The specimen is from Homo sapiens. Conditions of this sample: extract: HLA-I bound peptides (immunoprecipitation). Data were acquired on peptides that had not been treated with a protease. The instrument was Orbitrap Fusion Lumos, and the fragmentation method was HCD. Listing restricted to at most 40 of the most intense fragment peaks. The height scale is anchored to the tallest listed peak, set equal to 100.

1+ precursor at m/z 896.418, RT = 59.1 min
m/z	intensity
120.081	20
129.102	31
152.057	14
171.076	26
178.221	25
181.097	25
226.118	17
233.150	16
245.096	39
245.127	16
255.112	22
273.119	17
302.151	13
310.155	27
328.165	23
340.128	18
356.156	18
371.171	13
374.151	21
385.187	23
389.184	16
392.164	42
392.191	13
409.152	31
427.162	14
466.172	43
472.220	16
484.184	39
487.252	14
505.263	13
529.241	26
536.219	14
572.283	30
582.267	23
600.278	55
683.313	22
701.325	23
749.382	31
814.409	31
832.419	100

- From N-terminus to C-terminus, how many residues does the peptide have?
  It has 9 residues.

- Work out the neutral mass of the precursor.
  895.411 Da; that is (m/z − 1.00728) times 1.

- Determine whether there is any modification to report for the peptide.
  The answer is yes: oxidation on M1.

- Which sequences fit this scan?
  {"M(ox)PFGSGATI": 0.99}

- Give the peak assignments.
  120.081 F immonium | 181.097 b2-CH4SO | 233.150 y2 | 245.096 b2 | 328.165 b3-CH4SO | 385.187 b4-CH4SO | 392.164 b3 | 472.220 b5-CH4SO | 487.252 y6-H2O | 505.263 y6 | 529.241 b6-CH4SO | 536.219 b5 | 600.278 b7-CH4SO | 701.325 b8-CH4SO | 749.382 y8 | 832.419 parent-CH4SO

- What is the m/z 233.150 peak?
  m/z 233.150: y2, the last 2 residues (TI), charge 1+.

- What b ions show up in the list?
  b2, b3 and b5.

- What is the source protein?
  Cytochrome P450 7A1 (CYP7A1, P22680), residues 435 to 443.